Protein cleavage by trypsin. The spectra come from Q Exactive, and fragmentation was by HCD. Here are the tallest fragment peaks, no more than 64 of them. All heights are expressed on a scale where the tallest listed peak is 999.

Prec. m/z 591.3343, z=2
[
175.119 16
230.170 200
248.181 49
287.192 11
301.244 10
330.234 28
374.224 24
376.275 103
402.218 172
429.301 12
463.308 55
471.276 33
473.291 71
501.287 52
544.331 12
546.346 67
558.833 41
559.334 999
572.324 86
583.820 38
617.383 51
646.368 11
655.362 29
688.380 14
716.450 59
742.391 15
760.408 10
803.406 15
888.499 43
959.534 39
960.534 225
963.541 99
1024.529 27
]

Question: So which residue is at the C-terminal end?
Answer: Lysine, symbol K.

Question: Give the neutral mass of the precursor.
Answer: 1180.654 Da, obtained as 2 × (m/z − 1.00728).

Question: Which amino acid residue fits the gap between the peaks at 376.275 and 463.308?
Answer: Delta = 87.033; match: serine (S) (residue mass 87.032).

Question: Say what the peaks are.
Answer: 376.275 (y(1)), 463.308 (y(2)), 287.192 (b(1)), 402.218 (b(2)), 501.287 (b(3)), 572.324 (b(4)), 546.346 (y(3)-64), 617.383 (y(4)-64), 716.450 (y(5)-64), 655.362 (b(5)-64), 742.391 (b(6)-64), 374.224 (a(2)), 473.291 (a(3)), 544.331 (a(4)), 559.334 (prec-64(2+)), 230.170 (tag ion)

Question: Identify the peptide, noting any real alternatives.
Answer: [TMT6plex]-GDVAM[Oxidation]SK[TMT6plex]
How sure: 0.99
Alternatives: none found

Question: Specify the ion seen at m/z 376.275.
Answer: For m/z 376.275, the assignment is y(1): the last residue (K), charge 1+.

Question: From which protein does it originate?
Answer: AP-1 complex subunit mu-2 (AP1M2, Q9Y6Q5), residues 23 to 29.